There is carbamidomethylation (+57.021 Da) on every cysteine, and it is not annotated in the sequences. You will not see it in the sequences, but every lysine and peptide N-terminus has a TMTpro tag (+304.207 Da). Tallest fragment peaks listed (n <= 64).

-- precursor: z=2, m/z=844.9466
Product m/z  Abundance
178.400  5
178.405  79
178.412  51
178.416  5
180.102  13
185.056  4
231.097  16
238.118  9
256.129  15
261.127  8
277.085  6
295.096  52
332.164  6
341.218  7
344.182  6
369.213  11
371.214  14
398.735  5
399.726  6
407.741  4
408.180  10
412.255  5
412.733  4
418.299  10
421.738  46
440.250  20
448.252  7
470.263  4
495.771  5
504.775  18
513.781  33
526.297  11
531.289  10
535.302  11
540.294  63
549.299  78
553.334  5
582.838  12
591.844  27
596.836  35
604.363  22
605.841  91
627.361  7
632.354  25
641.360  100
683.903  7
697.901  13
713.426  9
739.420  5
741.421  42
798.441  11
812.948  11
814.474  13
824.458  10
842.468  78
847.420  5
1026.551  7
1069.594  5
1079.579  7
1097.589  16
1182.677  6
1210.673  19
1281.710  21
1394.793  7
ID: IGEHTPSALAIM(ox)E
Match confidence: 0.99
Molecular formula: C67[13C]7H122N16[15N]2O24S
Matched intensity: 72%
Protein: Fructose-bisphosphate aldolase A (ALDOA, P04075)
Position in protein: 154-166
Measured neutral mass: 1687.879 Da
Peptide ends: one end was not made by the enzyme
Order not fixed by the main ion series: G2-E3, M12-E13
Marked peaks:
- y2-CH4SO, 231.097
- int PSA-H2O, 238.118
- int PSA, 256.129
- int IM(ox), 261.127
- y2-H2O, 277.085
- y2, 295.096
- int AIM(ox), 332.164
- y3-CH4SO, 344.182
- int PSAL, 369.213
- y3, 408.180
- b1, 418.299
- int PSALA, 440.250
- b6²⁺, 470.263
- b7-H2O²⁺, 504.775
- b7²⁺, 513.781
- b8-H2O²⁺, 540.294
- b8²⁺, 549.299
- int PSALAI, 553.334
- b9-H2O²⁺, 596.836
- b3, 604.363
- b9²⁺, 605.841
- b10-H2O²⁺, 632.354
- b10²⁺, 641.360
- b11²⁺, 697.901
- a4, 713.426
- b4, 741.421
- parent-CH4SO²⁺, 812.948
- a5, 814.474
- b5-H2O, 824.458
- b5, 842.468
- y8, 847.420
- b7, 1026.551
- a8, 1069.594
- b8-H2O, 1079.579
- b8, 1097.589
- a9, 1182.677
- b9, 1210.673
- b10, 1281.710
- b11, 1394.793

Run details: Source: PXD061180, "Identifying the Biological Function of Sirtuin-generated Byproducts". Derived from Homo sapiens. Conditions of this sample: strain: HCT116; material: cell lysate; extract: soluble fraction after 48-58 °C heat gradient; multiplexed treatments: water control, O-acetyl-ADP-ribose, ADP-ribose, nicotinamide, NAD, AMP (1 mM each). Proteins were cut into peptides with trypsin. Spectra were recorded on Orbitrap Fusion Lumos using HCD fragmentation.